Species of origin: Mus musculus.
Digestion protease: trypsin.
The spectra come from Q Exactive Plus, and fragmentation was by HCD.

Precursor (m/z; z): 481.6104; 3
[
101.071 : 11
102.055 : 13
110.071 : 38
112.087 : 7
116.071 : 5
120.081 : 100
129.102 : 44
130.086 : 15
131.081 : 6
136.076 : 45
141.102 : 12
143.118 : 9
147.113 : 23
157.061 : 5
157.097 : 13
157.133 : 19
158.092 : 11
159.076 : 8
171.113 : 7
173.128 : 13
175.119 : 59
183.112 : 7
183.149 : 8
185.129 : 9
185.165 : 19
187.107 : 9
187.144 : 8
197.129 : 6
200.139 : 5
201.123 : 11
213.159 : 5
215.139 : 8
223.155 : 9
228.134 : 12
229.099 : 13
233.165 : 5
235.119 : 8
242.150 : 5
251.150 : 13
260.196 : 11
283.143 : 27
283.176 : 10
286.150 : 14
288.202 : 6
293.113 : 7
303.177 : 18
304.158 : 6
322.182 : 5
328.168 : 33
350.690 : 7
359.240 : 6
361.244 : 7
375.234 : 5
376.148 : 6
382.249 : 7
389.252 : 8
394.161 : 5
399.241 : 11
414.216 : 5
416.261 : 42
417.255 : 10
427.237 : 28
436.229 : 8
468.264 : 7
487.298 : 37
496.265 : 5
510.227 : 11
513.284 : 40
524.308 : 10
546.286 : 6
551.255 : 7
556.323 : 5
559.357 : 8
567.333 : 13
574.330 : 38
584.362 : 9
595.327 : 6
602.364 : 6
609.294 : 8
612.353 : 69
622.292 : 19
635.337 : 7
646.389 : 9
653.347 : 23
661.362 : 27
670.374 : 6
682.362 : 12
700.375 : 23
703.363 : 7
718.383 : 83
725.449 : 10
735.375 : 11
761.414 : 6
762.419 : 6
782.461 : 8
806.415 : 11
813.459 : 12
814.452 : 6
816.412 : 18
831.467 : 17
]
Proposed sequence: [Carbamidomethyl]-KPMVVLGSSALQR
Confidence: very low
Competing matches: KPM[Carbamidomethyl]VVLGSSALQR [very low]; K[Carbamidomethyl]PMVVLGSSALQR [very low]
The site of the modification is ambiguous.
Ions assigned (best match):
101.071,Imm-Q
112.087,Imm-R-NH3
158.092,y1-NH3
175.119,y1
283.176,b2
286.150,y2-NH3
303.177,y2
322.182,y6-H2O^2+
328.168,internal PMV
350.690,y7-H2O^2+
414.216,b3
416.261,y3
427.237,internal PMVV
487.298,y4
513.284,b4
556.323,y5-H2O
574.330,y5
584.362,a5
595.327,b5-NH3
612.353,b5
661.362,y6
700.375,y7-H2O
718.383,y7
782.461,b7
813.459,y8-H2O
831.467,y8